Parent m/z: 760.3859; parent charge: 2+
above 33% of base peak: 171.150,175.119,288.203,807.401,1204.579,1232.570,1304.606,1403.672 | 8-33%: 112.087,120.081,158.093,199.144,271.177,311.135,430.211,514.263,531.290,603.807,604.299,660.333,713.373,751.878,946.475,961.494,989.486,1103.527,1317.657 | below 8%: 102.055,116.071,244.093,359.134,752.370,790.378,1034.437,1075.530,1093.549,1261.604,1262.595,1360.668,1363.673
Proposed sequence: VVD[Dehydrated]GGFRFENEIR (confidence 0.50)
Observed mass: 1518.757 Da
Ion assignments:
ion	m/z
immonium E	102.055
immonium R-NH3	112.087
immonium F	120.081
y1-NH3	158.093
a2	171.150
y1	175.119
b2	199.144
internal EN	244.093
y2-NH3	271.177
y2	288.203
internal VD[Dehydrated]GG	311.135
internal D[Dehydrated]GGF	359.134
y4-NH3	514.263
y4	531.290
y10-H2O++	603.807
y10-NH3++	604.299
y5	660.333
b7	713.373
prec-NH3++	751.878
y6-NH3	790.378
y6	807.401
y7-NH3	946.475
a9	961.494
b9	989.486
a10	1075.530
y8-NH3	1093.549
b10	1103.527
a11	1204.579
b11	1232.570
y11-NH3	1304.606
y12-NH3	1403.672

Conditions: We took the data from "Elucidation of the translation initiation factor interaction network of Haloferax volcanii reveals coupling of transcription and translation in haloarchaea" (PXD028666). This sample is of Haloferax volcanii origin. The enzyme used for digestion was trypsin. These are HCD spectra acquired on LTQ Orbitrap Velos.